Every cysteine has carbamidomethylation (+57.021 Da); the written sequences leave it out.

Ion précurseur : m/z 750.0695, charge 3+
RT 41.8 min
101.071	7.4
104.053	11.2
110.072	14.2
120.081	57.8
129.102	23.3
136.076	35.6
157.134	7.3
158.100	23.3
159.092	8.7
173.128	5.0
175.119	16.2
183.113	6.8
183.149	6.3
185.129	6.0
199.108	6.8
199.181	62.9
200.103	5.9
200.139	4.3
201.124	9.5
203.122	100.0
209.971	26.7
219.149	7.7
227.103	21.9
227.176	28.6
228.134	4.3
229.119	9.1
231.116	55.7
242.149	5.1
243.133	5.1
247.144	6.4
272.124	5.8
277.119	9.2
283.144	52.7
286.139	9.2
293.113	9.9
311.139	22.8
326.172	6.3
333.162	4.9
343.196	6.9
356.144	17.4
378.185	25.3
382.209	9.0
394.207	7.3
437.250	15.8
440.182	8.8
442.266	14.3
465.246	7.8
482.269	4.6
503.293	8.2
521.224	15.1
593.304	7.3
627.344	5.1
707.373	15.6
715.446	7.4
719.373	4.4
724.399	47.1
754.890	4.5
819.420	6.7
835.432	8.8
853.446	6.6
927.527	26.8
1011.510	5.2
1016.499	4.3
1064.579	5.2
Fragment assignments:
y1: 175.119
y4: 503.293
y6: 715.446
y8: 927.527
y9: 1064.579
y13 2+: 719.373
y14 2+: 754.890
y15 2+: 819.420
y19 2+: 1011.510
b2: 227.176
a2: 199.181
Q immonium: 101.071
H immonium: 110.072
Interpretation: LIIDGVEASTGQHPDLVSLQR, probability 0.90
Modifications: none | Calculated monoisotopic mass: 2247.1859 Da | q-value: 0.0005 | Stretches of unproven order: I3-V6, S9-Q12, P14-D15, L16-V17, S18-Q20

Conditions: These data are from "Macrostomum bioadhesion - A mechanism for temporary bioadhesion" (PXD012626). The biological material was derived from Macrostomum lignano. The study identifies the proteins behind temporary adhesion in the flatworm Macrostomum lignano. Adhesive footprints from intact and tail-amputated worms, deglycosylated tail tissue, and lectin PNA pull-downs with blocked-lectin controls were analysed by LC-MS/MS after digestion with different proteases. Sample details: strain: DV1. Cleaved with trypsin. Fragmentation by HCD; spectra measured on Q Exactive.